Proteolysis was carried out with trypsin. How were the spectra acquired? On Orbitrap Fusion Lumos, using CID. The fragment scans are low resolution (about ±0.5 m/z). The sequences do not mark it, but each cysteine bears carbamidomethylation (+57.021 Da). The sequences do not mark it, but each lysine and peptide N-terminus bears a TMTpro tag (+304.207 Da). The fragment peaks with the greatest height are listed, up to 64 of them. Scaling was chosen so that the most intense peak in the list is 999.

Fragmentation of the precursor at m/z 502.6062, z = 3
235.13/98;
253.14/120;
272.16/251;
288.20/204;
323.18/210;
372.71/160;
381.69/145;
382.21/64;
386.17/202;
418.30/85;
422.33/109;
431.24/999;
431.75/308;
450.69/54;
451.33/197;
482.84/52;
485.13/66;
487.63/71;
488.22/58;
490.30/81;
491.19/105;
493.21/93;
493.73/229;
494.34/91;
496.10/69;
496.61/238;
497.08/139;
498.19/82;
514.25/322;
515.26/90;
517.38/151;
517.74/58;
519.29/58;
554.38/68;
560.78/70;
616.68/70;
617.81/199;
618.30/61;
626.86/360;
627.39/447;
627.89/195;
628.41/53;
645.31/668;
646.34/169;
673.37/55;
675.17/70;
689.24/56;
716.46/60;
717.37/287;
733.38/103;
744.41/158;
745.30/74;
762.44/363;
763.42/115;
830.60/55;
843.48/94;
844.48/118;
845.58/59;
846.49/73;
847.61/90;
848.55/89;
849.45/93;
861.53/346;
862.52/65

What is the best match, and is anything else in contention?
LTDQVMQNPR 99%

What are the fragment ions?
431.24 b5++ | 645.31 y5 | 762.44 b4 | 861.53 b5 | 514.25 y4 | 272.16 y2 | 323.18 y5++ | 386.17 y3 | 617.81 b8++ | 646.34 y5 M+1 | 372.71 y6++ | 744.41 y6 | 763.42 b4 M+1 | 422.33 b5-H2O++ | 843.48 b5-H2O | 515.26 y4 M+1 | 418.30 b1 | 745.30 y6 M+1 | 560.78 b7++ | 862.52 b5 M+1 | 519.29 b2

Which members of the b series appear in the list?
b1, b2, b4, b5, b7 and b8.

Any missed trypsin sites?
No missed sites.